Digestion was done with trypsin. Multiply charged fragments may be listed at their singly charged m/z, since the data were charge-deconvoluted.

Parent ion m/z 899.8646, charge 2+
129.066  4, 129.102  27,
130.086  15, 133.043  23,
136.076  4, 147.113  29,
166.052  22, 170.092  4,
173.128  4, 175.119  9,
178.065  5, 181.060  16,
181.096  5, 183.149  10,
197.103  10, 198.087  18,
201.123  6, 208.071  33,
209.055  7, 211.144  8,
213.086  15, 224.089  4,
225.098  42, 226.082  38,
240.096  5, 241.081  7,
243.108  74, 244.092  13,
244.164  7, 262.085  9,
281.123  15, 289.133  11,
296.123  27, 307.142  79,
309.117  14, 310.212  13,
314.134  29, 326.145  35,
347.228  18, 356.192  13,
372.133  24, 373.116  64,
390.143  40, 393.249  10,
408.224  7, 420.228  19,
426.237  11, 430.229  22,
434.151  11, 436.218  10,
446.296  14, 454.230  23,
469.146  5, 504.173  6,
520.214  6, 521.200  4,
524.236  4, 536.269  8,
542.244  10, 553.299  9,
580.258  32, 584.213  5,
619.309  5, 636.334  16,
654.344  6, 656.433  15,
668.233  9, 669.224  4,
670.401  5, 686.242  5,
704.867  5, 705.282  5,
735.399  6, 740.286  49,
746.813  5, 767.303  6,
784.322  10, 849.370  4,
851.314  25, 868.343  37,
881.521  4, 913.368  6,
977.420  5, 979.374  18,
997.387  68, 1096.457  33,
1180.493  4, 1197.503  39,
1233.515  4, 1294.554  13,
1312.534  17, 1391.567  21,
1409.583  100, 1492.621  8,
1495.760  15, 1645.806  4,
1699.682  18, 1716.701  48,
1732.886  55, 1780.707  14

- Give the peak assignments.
  147.113 (y1 +K), 307.142 (y2 +C(cam)), 420.228 (y3 +L), 580.258 (y4 +C(cam)), 740.286 (y5 +C(cam)), 868.343 (y6 +Q), 997.387 (y7 +E), 1096.457 (y8 +V), 1197.503 (y9 +T), 1312.534 (y10 +D), 1409.583 (y11 +P), 243.108 (b2 +QN), 390.143 (b3 +M(ox)), 129.102 (y1-H2O), 130.086 (y1-NH3), 289.133 (y2-H2O), 851.314 (y6-NH3), 979.374 (y7-H2O), 1391.567 (y11-H2O), 1492.621 (y12-CH4SO), 225.098 (b2-H2O), 226.082 (b2-NH3), 326.145 (b3-CH4SO), 372.133 (b3-H2O), 373.116 (b3-NH3), 584.213 (b5-H2O), 686.242 (b6-NH3), 784.322 (b7-H2O), 913.368 (b8-H2O), 173.128 (int. TV-CO), 201.123 (int. TV), 213.086 (int. PD), 262.085 (int. NM(ox)), 296.123 (int. PDT-H2O), 314.134 (int. PDT), 434.151 (int. C(cam)C(cam)L), 542.244 (int. PDTVE), 133.043 (immonium C(cam))

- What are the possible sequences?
  1) QNM(ox)PDTVEQC(cam)C(cam)LC(cam)K: near certain

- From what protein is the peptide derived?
  Non-structural maintenance of chromosomes element 1 homolog (SFRICE_006009, A0A2H1WNW9, Spodoptera frugiperda), residues 168 to 181 (shared; other genes: 1).

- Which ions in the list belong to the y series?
  y1, y2, y3, y4, y5, y6, y7, y8, y9, y10 and y11.